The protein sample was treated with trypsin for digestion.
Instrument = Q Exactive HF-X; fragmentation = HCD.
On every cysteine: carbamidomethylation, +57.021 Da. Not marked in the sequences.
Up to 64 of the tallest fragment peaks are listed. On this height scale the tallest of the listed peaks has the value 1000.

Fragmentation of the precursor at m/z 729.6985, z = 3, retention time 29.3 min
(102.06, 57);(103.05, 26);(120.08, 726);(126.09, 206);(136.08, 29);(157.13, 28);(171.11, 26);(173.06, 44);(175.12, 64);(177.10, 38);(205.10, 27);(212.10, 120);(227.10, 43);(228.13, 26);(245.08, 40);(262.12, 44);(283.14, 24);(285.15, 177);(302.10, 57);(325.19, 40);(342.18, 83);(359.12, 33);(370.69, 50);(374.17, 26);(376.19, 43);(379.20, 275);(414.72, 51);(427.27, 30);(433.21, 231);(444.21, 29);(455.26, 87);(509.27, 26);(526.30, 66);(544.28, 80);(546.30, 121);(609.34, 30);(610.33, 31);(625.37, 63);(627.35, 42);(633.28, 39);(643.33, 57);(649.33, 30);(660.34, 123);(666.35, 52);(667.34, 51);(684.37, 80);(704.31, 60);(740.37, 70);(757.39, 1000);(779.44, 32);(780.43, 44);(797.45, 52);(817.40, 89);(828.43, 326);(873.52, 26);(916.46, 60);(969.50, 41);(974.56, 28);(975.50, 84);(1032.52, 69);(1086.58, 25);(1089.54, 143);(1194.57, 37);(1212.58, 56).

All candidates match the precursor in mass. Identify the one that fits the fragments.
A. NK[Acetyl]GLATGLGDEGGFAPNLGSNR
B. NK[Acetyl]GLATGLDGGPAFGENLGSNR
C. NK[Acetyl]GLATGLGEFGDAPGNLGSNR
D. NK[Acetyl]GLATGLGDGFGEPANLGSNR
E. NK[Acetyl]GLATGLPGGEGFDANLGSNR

Option A. Matches (b and y ions) = 22 for A, 14 for B, 13 for C, 16 for D and 13 for E.

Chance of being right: 99%
Interpreted peaks:
* 757.39 = y7
* 120.08 = Imm-F
* 828.43 = y8
* 379.20 = y7++
* 433.21 = y4
* 126.09 = Imm-K(ac)-NH3
* 285.15 = b2
* 1089.54 = y11
* 660.34 = y6
* 546.30 = y5
* 212.10 = int. PN
* 455.26 = b4
* 975.50 = y9
* 342.18 = b3
* 684.37 = b7
* 740.37 = y7-NH3
* 1032.52 = y10
* 526.30 = b5
* 175.12 = y1
* 302.10 = int. GDE
* 102.06 = Imm-E
* 1212.58 = b13
* 666.35 = b7-H2O
* 797.45 = b8
* 667.34 = b7-NH3
* 414.72 = y8++
* 370.69 = y7-NH3++
* 262.12 = int. GGF
* 780.43 = b8-NH3
* 173.06 = int. GD
* 376.19 = y3
* 627.35 = b6
* 969.50 = b10
* 245.08 = int. DE
* 325.19 = int. PNL
* 177.10 = int. GF-CO
* 1194.57 = b13-H2O
* 359.12 = int. GDEG
* 779.44 = b8-H2O
* 609.34 = b6-H2O
* 427.27 = a4
* 205.10 = int. GF
* 509.27 = b5-NH3
* 171.11 = int. GL
* 228.13 = b4++
* 283.14 = int. APN